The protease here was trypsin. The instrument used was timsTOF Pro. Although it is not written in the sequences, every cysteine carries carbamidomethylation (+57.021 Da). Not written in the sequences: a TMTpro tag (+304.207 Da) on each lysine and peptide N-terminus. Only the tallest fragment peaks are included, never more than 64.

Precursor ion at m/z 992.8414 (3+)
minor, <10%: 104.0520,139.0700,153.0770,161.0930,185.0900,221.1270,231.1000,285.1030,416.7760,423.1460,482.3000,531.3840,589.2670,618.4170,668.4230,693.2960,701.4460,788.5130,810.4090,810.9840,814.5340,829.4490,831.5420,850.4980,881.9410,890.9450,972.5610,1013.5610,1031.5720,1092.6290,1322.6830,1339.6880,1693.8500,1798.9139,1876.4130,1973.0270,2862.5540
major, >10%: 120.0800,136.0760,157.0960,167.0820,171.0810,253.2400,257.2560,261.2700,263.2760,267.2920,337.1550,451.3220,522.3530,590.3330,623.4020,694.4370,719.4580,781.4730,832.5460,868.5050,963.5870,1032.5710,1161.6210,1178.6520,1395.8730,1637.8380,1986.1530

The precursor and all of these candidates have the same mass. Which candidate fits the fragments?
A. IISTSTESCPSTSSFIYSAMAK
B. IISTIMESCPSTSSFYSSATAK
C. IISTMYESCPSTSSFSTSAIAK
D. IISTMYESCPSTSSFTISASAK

Which one? B, IISTIMESCPSTSSFYSSATAK.

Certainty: 99%
Explained peaks: 451.3220 y1 +K, 522.3530 y2 +A, 623.4020 y3 +T, 694.4370 y4 +A, 781.4730 y5 +S, 868.5050 y6 +S, 1031.5720 y7 +Y, 1178.6520 y8 +F, 1637.8380 y13, 531.3840 b2 +II, 618.4170 b3 +S, 719.4580 b4 +T, 832.5460 b5 +I, 963.5870 b6 +M, 1092.6290 b7 +E, 1339.6880 b9 +SC, 1798.9139 b14, 850.4980 y6-H2O, 1013.5610 y7-H2O, 1161.6210 y8-NH3, 810.4090 y13-H2O 2+, 701.4460 b4-H2O, 814.5340 b5-H2O, 1693.8500 b13-H2O, 104.0520 imm(M), 120.0800 imm(F), 136.0760 imm(Y)